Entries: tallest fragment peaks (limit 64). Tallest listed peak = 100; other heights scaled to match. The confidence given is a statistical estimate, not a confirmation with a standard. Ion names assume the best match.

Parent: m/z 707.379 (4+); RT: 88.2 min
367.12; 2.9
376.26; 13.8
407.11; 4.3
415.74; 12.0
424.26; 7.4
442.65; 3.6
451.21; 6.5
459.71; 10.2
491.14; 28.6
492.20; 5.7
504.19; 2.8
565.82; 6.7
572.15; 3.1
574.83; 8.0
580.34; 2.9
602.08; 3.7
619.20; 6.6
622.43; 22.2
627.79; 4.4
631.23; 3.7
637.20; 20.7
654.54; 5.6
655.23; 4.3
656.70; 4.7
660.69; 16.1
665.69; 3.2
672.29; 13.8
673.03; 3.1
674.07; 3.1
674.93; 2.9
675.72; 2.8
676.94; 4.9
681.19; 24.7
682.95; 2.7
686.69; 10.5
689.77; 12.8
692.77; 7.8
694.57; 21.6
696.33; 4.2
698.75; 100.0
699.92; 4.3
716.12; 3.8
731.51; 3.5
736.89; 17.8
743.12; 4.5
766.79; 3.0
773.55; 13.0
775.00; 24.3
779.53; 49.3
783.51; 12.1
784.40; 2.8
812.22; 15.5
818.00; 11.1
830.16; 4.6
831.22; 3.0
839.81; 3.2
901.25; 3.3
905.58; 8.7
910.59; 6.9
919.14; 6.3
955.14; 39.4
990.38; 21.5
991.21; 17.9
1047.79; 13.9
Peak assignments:
376.26 y1 +K[TMT6plex]
491.14 y2 +D
459.71 y6²⁺
698.75 y10²⁺
783.51 y12²⁺ +GL
919.14 y15²⁺ +GTI
905.58 b15²⁺
955.14 b16²⁺ +V
1047.79 b18²⁺ +AN
990.38 b7 or b17²⁺
492.20 y2 isotope
Candidate: [TMT6plex]-QTIGNSC[Carbamidomethyl]GTIGLIH[Carbamidomethyl]AVANNQDK[TMT6plex]
Probability correct: 0.70
Precursor neutral mass: 2825.487 Da

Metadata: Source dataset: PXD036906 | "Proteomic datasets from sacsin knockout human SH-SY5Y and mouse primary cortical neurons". Derived from Mus musculus. Digestion of the proteins employed trypsin. Peptides were fragmented with CID. Fragment tolerance: 0.5 m/z.